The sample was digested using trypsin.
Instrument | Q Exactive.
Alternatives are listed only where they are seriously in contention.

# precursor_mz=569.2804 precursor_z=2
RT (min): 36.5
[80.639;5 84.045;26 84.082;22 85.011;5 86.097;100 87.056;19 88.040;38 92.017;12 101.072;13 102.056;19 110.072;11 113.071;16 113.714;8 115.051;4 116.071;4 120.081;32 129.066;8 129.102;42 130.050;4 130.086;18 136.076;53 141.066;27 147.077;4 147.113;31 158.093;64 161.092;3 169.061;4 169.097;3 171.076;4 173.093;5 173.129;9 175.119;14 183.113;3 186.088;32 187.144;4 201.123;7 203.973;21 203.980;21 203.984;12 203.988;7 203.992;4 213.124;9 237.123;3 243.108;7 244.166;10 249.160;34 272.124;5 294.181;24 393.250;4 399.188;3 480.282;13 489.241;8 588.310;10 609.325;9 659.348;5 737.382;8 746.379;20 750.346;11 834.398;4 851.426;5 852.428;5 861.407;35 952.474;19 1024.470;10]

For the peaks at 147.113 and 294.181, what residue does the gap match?
The match is phenylalanine (F): gap 147.068, residue mass 147.068.

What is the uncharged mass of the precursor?
Using (m/z − 1.00728) × 2, the mass is 1136.546 Da.

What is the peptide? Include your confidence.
{"NATNQESVFK": 0.99}

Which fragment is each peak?
Imm-E-H2O at 84.045 | Imm-K-NH3 at 84.082 | a1 at 87.056 | Imm-Q at 101.072 | Imm-E at 102.056 | Imm-F at 120.081 | y1-H2O at 129.102 | y1-NH3 at 130.086 | y1 at 147.113 | a2 at 158.093 | b2-NH3 at 169.061 | b2 at 186.088 | y2 at 294.181 | y3 at 393.250 | y4 at 480.282 | y5 at 609.325 | y6 at 737.382 | y7-NH3 at 834.398 | y7 at 851.426 | y7 M+1 at 852.428 | y8 at 952.474

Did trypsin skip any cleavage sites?
Missed sites: 0.

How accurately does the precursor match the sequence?
Calculated m/z 569.2804 implies an error of 0.0 ppm.

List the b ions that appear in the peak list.
b2.